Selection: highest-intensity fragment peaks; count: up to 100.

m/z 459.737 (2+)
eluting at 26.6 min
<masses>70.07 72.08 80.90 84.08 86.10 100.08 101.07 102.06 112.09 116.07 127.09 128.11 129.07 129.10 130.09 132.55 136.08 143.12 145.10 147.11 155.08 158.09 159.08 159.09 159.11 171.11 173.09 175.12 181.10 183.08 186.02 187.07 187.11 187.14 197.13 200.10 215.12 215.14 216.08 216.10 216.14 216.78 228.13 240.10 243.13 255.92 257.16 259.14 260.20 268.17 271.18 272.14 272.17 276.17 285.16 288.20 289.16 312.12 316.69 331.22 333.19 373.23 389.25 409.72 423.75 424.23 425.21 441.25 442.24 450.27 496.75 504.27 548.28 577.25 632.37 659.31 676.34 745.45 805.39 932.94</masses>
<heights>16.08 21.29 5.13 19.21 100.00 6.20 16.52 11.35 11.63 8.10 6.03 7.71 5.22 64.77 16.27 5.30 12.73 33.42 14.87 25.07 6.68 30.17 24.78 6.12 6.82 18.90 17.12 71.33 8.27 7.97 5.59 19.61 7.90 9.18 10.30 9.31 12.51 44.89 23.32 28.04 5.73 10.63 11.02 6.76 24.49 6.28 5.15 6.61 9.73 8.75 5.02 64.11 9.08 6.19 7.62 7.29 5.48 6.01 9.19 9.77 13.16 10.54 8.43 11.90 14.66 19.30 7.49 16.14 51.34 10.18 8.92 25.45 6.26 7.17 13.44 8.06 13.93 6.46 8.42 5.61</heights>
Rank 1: LEQSQWK
P(correct): 95%
Mods: none | Formula: C41H63N11O13 | Calculated monoisotopic mass: 917.4607 Da | Matched intensity: 30% | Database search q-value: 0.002 | Protein: Mucin-2 (Fcgbp, E9Q9C6) | Position in protein: 906-912 | Protein's organism: Mus musculus | Measured neutral mass: 917.459 Da
Assignments: imm. K-NH3 = 84.08 | imm. L/I = 86.10 | imm. Q = 101.07 | imm. E = 102.06 | y1-H2O = 129.10 | y1-NH3 = 130.09 | y1 = 147.11 | imm. W = 159.09 | a2 = 215.14 | b2 = 243.13 | y2 = 333.19 | y4 = 548.28 | y5-NH3 = 659.31 | y5 = 676.34 | y6 = 805.39

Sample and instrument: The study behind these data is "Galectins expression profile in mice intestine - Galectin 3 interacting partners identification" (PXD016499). Source species: Mus musculus. Sample conditions: strain: C57BL/6; material: jejunum enterocytes. enzyme=trypsin. The technique used to fragment the peptides was HCD.